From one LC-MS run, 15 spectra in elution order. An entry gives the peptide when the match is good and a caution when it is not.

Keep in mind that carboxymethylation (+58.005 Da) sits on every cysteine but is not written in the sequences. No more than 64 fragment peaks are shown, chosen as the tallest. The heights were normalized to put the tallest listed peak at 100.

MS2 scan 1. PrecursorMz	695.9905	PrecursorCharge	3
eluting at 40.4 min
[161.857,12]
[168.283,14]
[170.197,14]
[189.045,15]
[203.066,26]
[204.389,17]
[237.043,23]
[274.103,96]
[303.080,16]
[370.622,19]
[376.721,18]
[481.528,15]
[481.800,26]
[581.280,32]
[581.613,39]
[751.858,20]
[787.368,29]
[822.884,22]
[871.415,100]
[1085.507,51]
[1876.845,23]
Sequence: SDAAPAASDSKPSSAEPAPS(fo)SK, probability 10%; alternatively SDAAPAASDSKPSSAEPAPSS(fo)K, probability 10%; alternatively SDAAPAASDSKPSS(fo)AEPAPSSK, probability 10%; alternatively SDAAPAASDSKPS(fo)SAEPAPSSK, probability 10%; alternatively another sequence or form, probability 60%
Same sequence; the site is what is uncertain.
Fragment assignments (top candidate):
| m/z | ion |
|---|---|
| 203.07 | b2 |
| 274.10 | b3 |
| 751.86 | y15^2 |
| 787.37 | y16^2 |
| 822.88 | y17^2 |
| 871.42 | y18^2 |
| 1085.51 | y11 |

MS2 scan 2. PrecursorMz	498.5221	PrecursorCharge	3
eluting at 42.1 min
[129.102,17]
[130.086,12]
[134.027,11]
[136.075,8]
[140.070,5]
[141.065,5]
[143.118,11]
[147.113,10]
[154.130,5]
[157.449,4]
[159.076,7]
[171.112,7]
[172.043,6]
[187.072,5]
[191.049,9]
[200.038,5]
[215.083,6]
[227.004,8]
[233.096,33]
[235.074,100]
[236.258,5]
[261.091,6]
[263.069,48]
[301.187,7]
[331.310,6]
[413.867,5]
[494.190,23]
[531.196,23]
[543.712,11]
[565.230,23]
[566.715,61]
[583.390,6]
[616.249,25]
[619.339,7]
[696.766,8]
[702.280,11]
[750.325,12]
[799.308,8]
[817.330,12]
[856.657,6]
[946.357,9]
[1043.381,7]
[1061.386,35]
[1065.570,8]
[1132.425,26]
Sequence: TCVADES(fo)HAGCEK, probability 90%
Cleavages seen: 8 of 12
Protein match: Albumin (ALB, P02769)
Location: 76-88
Organism: Bos taurus
Fragment assignments:
| m/z | ion |
|---|---|
| 129.10 | y1-18 |
| 130.09 | y1-17 |
| 143.12 | int. VA-28 |
| 147.11 | y1 |
| 159.08 | int. AD-28 |
| 171.11 | int. VA |
| 187.07 | int. AD |
| 233.10 | int. CV-28 |
| 235.07 | a2 |
| 261.09 | int. CV |
| 263.07 | b2 |
| 494.19 | y4 |
| 531.20 | y9^2 |
| 565.23 | y5 |
| 566.72 | y10^2 |
| 616.25 | y11^2 |
| 702.28 | y6 |
| 799.31 | y7-18 |
| 946.36 | y8 |
| 1043.38 | y9-18 |
| 1061.39 | y9 |
| 1132.43 | y10 |

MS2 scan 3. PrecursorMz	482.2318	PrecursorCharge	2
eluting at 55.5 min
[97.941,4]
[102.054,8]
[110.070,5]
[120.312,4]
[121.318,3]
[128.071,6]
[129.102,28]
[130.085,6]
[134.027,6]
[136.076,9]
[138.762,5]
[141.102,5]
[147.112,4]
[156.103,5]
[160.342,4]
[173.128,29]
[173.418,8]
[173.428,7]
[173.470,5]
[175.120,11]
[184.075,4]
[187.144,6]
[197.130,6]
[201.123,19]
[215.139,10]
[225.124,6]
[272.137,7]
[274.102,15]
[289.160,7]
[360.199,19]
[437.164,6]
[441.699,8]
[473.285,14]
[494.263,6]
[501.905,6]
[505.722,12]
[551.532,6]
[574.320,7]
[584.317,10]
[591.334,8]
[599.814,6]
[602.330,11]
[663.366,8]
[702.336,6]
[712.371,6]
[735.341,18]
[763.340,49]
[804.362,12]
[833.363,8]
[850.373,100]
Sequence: ISCT(fo)IANR, probability 90%
Cleavages seen: 7 of 7
Protein match: Fibronectin (Fn1, P11276)
Location: 134-141
Organism: Mus musculus
Fragment assignments:
| m/z | ion |
|---|---|
| 173.13 | a2 |
| 175.12 | y1 |
| 201.12 | b2 |
| 272.14 | y2-17 |
| 289.16 | y2 |
| 360.20 | y3 |
| 473.29 | y4 |
| 584.32 | y5-18 |
| 602.33 | y5 |
| 763.34 | y6 |
| 850.37 | y7 |

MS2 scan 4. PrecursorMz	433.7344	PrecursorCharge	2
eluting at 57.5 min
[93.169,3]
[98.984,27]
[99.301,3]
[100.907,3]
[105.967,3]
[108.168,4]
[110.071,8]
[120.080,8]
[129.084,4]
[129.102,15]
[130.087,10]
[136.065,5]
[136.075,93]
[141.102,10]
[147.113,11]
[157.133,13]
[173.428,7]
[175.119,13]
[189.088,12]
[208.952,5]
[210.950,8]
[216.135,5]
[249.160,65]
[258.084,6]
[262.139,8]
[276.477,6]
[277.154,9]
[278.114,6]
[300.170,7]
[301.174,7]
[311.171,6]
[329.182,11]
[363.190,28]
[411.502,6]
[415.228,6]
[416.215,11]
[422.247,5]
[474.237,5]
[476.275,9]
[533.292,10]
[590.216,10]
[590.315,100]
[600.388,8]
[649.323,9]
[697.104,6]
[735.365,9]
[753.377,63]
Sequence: IYGGLTS(fo)K, probability 80%; alternatively IYGGLT(fo)SK, probability 5%
Same sequence; the site is what is uncertain.
Protein match: Programmed cell death 6-interacting protein (Pdcd6ip, Q9WU78)
Location: 607-614
Organism: Mus musculus
Fragment assignments (top candidate):
| m/z | ion |
|---|---|
| 129.10 | y1-18 |
| 130.09 | y1-17 |
| 136.08 | Imm-Y |
| 147.11 | y1 |
| 249.16 | a2 |
| 262.14 | y2 |
| 277.15 | b2 |
| 278.11 | int. YGG |
| 329.18 | int. GGLT |
| 363.19 | y3 |
| 476.28 | y4 |
| 533.29 | y5 |
| 590.32 | y6 |
| 735.37 | y7-18 |
| 753.38 | y7 |

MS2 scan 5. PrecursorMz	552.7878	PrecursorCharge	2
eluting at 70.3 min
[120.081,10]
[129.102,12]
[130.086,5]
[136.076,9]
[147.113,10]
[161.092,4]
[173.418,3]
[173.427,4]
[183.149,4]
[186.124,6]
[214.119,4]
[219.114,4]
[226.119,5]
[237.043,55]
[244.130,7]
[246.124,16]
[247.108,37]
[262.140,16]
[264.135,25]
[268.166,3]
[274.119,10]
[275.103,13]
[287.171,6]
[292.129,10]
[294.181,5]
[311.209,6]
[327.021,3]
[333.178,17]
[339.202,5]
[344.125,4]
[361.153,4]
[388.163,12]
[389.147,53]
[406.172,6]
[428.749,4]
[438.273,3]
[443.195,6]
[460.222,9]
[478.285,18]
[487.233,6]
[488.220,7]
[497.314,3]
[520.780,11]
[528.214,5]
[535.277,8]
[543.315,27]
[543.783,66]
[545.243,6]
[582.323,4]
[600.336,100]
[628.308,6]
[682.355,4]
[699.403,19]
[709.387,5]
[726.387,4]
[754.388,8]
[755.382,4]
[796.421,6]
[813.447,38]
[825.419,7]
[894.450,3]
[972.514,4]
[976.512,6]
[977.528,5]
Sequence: QYNVGPLAS(fo)K, probability 90%
Cleavages seen: 8 of 9
Protein match: Fibronectin (Fn1, P11276)
Location: 1040-1049
Organism: Mus musculus
Fragment assignments:
| m/z | ion |
|---|---|
| 129.10 | y1-18 |
| 130.09 | y1-17 |
| 136.08 | Imm-Y |
| 147.11 | y1 |
| 186.12 | int. NV-28 |
| 214.12 | int. NV |
| 244.13 | y2-18 |
| 262.14 | y2 |
| 264.14 | a2 |
| 268.17 | int. GPL |
| 274.12 | b2-18 |
| 275.10 | b2-17 |
| 292.13 | b2 |
| 333.18 | y3 |
| 339.20 | int. GPLA |
| 388.16 | b3-18 |
| 389.15 | b3-17 |
| 406.17 | b3 |
| 487.23 | b4-18 |
| 488.22 | b4-17 |
| 543.32 | y5 |
| 543.78 | precursor-18^2 |
| 582.32 | y6-18 |
| 600.34 | y6 |
| 699.40 | y7 |
| 754.39 | b7-18 |
| 796.42 | y8-17 |
| 813.45 | y8 |
| 825.42 | b8-18 |
| 976.51 | y9 |

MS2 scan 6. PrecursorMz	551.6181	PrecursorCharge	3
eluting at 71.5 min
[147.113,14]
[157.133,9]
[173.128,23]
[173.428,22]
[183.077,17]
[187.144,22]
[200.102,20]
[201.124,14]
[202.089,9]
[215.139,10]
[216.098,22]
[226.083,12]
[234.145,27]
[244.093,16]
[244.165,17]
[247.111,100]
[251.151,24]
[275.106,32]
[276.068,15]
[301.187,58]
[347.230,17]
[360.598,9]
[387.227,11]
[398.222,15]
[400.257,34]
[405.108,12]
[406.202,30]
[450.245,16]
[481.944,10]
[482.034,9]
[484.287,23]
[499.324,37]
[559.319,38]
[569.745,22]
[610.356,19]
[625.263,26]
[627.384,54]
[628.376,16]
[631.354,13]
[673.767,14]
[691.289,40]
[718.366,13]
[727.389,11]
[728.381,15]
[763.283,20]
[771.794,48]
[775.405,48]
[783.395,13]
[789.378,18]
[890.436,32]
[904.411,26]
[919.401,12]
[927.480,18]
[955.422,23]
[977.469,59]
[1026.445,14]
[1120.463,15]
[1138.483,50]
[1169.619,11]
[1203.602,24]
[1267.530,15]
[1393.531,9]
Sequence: AQIHFEGS(fo)GAQVVGPK, probability 85%; alternatively another sequence or form, probability 15%
Cleavages seen: 10 of 15
Fragment assignments:
| m/z | ion |
|---|---|
| 147.11 | y1 |
| 183.08 | b2-17 |
| 200.10 | b2 |
| 226.08 | int. S(fo)GA-18 |
| 244.09 | int. S(fo)GA |
| 244.17 | y2 |
| 301.19 | y3 |
| 400.26 | y4 |
| 450.25 | b4 |
| 499.32 | y5 |
| 610.36 | y6-17 |
| 627.38 | y6 |
| 718.37 | y14-18^2 |
| 927.48 | y10 |
| 955.42 | b9 |
| 1203.60 | y12 |

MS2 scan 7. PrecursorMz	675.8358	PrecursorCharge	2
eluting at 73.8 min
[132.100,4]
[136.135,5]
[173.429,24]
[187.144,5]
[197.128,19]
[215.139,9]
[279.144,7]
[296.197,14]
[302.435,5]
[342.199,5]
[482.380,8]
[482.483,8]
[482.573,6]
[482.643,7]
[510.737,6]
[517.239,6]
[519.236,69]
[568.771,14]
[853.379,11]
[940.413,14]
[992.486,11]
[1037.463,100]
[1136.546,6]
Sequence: LTVPSS(fo)QNSSFR, probability 15%; alternatively LTVPSSQNS(fo)SFR, probability 10%; alternatively LTVPSSQNSS(fo)FR, probability 10%; alternatively another sequence or form, probability 65%
Same sequence; the site is what is uncertain.
Fragment assignments (top candidate):
| m/z | ion |
|---|---|
| 187.14 | a2 |
| 197.13 | b2-18 |
| 215.14 | b2 |
| 296.20 | b3-18 |
| 519.24 | y9^2 |
| 568.77 | y10^2 |
| 853.38 | y7 |
| 940.41 | y8 |
| 1037.46 | y9 |

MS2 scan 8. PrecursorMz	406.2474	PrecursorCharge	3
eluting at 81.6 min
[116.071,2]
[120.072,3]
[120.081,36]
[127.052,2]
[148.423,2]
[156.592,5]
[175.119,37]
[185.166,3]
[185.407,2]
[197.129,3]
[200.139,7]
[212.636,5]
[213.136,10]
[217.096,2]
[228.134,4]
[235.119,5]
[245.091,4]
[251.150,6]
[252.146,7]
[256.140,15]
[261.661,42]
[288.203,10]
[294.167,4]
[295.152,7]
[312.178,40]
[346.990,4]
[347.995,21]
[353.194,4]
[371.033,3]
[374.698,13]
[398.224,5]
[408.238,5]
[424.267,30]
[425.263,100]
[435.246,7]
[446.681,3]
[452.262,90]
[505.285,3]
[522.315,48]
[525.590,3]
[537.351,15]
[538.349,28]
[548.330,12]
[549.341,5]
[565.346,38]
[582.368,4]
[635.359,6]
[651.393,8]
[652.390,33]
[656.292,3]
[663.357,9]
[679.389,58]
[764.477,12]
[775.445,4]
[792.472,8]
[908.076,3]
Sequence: (fo)-ARPVINILHR, probability 55%; alternatively another sequence or form, probability 45%
Fragment assignments:
| m/z | ion |
|---|---|
| 156.59 | y2^2 |
| 175.12 | y1 |
| 197.13 | int. PV |
| 200.14 | int. IN-28 |
| 213.14 | y3^2 |
| 228.13 | int. IN |
| 251.15 | int. LH |
| 256.14 | b2 |
| 294.17 | y2-18 |
| 295.15 | y2-17 |
| 312.18 | y2 |
| 353.19 | b3 |
| 408.24 | y3-17 |
| 424.27 | a4 |
| 425.26 | y3 |
| 452.26 | b4 |
| 537.35 | a5 |
| 538.35 | y4 |
| 565.35 | b5 |
| 635.36 | y5-17 |
| 651.39 | a6 |
| 652.39 | y5 |
| 679.39 | b6 |
| 764.48 | a7 |
| 775.45 | b7-17 |
| 792.47 | b7 |

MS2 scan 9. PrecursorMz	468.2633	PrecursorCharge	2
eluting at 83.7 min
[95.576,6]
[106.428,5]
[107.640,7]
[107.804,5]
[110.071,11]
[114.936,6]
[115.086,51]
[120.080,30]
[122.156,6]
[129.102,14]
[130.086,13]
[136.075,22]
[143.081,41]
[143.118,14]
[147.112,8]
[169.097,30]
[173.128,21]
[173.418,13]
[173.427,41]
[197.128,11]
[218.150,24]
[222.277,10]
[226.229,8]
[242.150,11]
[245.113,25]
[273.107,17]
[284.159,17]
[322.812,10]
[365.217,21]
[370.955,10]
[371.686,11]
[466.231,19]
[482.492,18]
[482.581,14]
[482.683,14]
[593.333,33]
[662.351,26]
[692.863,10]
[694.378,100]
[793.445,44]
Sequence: AAVTS(fo)LFAK, probability 85%; alternatively another sequence or form, probability 15%
Cleavages seen: 6 of 8
Protein match: Hemoglobin fetal subunit beta (P02081)
Location: 8-16
Organism: Bos taurus
Fragment assignments:
| m/z | ion |
|---|---|
| 115.09 | a2 |
| 120.08 | Imm-F |
| 129.10 | y1-18 |
| 130.09 | y1-17 |
| 143.08 | b2 |
| 147.11 | y1 |
| 218.15 | y2 |
| 242.15 | b3 |
| 365.22 | y3 |
| 593.33 | y5 |
| 694.38 | y6 |
| 793.45 | y7 |

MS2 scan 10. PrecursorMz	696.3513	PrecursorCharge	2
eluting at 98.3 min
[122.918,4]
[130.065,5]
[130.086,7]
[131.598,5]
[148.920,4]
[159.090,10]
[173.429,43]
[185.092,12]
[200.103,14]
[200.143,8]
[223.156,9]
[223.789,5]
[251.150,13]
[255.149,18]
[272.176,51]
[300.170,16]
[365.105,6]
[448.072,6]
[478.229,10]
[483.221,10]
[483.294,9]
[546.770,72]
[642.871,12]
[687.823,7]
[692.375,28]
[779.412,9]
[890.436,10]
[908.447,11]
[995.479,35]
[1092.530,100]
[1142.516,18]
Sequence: WLPST(fo)SPVTGYR, probability 30%; alternatively WLPSTS(fo)PVTGYR, probability 5%; alternatively another sequence or form, probability 65%
Same sequence; the site is what is uncertain.
Fragment assignments (top candidate):
| m/z | ion |
|---|---|
| 159.09 | Imm-W |
| 185.09 | int. PS |
| 272.18 | a2 |
| 300.17 | b2 |
| 546.77 | y10^2 |
| 692.38 | y6 |
| 779.41 | y7 |
| 890.44 | y8-18 |
| 908.45 | y8 |
| 995.48 | y9 |
| 1092.53 | y10 |

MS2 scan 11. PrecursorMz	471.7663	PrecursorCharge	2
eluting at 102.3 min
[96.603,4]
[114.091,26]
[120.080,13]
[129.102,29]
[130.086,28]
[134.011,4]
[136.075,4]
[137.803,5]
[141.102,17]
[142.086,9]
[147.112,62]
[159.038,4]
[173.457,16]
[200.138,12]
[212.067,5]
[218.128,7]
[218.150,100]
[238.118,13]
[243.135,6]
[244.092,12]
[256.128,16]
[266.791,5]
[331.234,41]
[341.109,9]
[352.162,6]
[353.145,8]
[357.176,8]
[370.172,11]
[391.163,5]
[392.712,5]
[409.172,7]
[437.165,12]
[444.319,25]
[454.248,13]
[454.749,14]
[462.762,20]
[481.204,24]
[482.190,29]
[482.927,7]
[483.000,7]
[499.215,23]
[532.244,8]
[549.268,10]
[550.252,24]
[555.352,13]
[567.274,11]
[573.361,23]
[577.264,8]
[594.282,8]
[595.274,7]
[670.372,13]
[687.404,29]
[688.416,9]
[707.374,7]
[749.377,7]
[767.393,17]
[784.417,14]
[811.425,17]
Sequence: (fo)-LNNELLAK, probability 90%
Cleavages seen: 7 of 7
Protein match: Alpha-1-antiproteinase (SERPINA1, P34955)
Location: 289-296
Organism: Bos taurus
Fragment assignments:
| m/z | ion |
|---|---|
| 114.09 | a1 |
| 129.10 | y1-18 |
| 130.09 | y1-17 |
| 142.09 | b1 |
| 147.11 | y1 |
| 200.14 | y2-18 |
| 218.15 | y2 |
| 238.12 | b2-18 |
| 243.14 | int. EL |
| 244.09 | int. NE |
| 256.13 | b2 |
| 331.23 | y3 |
| 352.16 | b3-18 |
| 353.15 | b3-17 |
| 357.18 | int. NEL |
| 370.17 | b3 |
| 392.71 | y7-17^2 |
| 444.32 | y4 |
| 462.76 | precursor-18^2 |
| 481.20 | b4-18 |
| 482.19 | b4-17 |
| 499.22 | b4 |
| 555.35 | y5-18 |
| 573.36 | y5 |
| 594.28 | b5-18 |
| 595.27 | b5-17 |
| 670.37 | y6-17 |
| 687.40 | y6 |
| 707.37 | b6-18 |
| 784.42 | y7-17 |

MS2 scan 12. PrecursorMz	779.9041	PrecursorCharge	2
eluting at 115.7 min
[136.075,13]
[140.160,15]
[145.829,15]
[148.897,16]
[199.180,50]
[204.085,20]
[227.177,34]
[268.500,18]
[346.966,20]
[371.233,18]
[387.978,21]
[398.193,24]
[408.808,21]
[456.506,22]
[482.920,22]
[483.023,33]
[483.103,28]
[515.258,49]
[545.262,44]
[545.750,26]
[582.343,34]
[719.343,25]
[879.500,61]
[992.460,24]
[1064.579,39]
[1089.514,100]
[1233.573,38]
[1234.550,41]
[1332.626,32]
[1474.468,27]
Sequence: LLVGSPWSGFPENR, probability 90%
Cleavages seen: 6 of 13
Protein match: Integrin alpha-2 (Itga2, Q62469)
Location: 60-73
Organism: Mus musculus
Fragment assignments:
| m/z | ion |
|---|---|
| 199.18 | a2 |
| 227.18 | b2 |
| 515.26 | y4 |
| 545.26 | y9^2 |
| 719.34 | y6 |
| 992.46 | y8 |
| 1089.51 | y9 |
| 1233.57 | y11 |
| 1332.63 | y12 |

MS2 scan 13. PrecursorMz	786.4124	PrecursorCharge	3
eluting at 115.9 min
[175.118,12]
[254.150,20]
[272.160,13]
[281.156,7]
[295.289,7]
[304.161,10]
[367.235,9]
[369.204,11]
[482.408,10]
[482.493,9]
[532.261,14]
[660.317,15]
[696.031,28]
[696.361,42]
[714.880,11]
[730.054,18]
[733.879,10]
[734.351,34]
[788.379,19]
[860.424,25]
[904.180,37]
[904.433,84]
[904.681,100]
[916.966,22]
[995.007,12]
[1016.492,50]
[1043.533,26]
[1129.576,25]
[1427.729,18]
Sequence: GLTPGVIYEGQLIS(fo)IQQYGHR, probability 85%; alternatively another sequence or form, probability 15%
Cleavages seen: 12 of 20
Protein match: Fibronectin (Fn1, P11276)
Location: 670-690
Organism: Mus musculus
Fragment assignments:
| m/z | ion |
|---|---|
| 175.12 | y1 |
| 254.15 | b3-18 |
| 272.16 | b3 |
| 367.24 | int. PGVI |
| 369.20 | y3 |
| 532.26 | y4 |
| 660.32 | y5 |
| 696.03 | y18^3 |
| 696.36 | y18^3 M+1 |
| 788.38 | y6 |
| 860.42 | y14^2 |
| 916.97 | y15^2 |
| 995.01 | y17^2 |
| 1016.49 | y8 |
| 1043.53 | y18^2 |
| 1129.58 | y9 |
| 1427.73 | y12 |

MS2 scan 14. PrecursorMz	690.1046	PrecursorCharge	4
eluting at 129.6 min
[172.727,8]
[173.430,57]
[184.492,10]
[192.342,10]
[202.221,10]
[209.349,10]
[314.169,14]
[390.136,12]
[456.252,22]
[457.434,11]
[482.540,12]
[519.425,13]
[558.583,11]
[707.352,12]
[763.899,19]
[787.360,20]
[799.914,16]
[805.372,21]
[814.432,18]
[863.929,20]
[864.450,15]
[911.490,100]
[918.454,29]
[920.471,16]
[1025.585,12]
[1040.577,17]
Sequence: KDGSASGTTLLEALDCILPPTRPTDK, probability 90%
Cleavages seen: 7 of 25
Protein match: Elongation factor 1-alpha 1 (Eef1a1, P10126)
Location: 219-244
Organism: Mus musculus
Fragment assignments:
| m/z | ion |
|---|---|
| 314.17 | int. LEA |
| 456.25 | y8^2 |
| 707.35 | y12^2 |
| 763.90 | y13^2 |
| 787.36 | b9-18 |
| 805.37 | b9 |
| 814.43 | y7 |
| 863.93 | y15^2 |
| 911.49 | y8 |
| 918.45 | b10 |
| 920.47 | y16^2 |

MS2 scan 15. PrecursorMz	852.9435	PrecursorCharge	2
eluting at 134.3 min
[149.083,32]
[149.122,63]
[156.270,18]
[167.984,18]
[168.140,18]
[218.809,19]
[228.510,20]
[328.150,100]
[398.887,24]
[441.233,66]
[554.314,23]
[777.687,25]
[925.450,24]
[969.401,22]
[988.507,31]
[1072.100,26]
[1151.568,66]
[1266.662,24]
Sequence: (fo)-EGLLLYNTENNVGLK, probability 40%; alternatively another sequence or form, probability 60%
Fragment assignments:
| m/z | ion |
|---|---|
| 328.15 | b3 |
| 441.23 | b4 |
| 554.31 | b5 |
| 988.51 | y9 |
| 1151.57 | y10 |

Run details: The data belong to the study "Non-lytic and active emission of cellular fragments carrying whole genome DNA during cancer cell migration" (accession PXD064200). This one is from Mus musculus. The study characterises large non-lytic cellular fragments, termed motile vesicles (MoVes), released by migrating cancer cells, and asks whether they carry genomic DNA and distinct proteins. Vesicle proteins isolated from the conditioned medium of mouse 4T1 breast cancer cells were profiled by LC-MS/MS. Only one run is deposited here, so no comparisons are supported. EV proteins from 200 ml conditioned medium; 20 µg in-gel stacking, DTT reduction, alkylation, trypsin; C18 nanoLC 3 h gradient; Orbitrap Fusion DDA, MS1 120k, HCD 15k, top speed. Digestion was done with trypsin. The spectra were recorded on Orbitrap Fusion.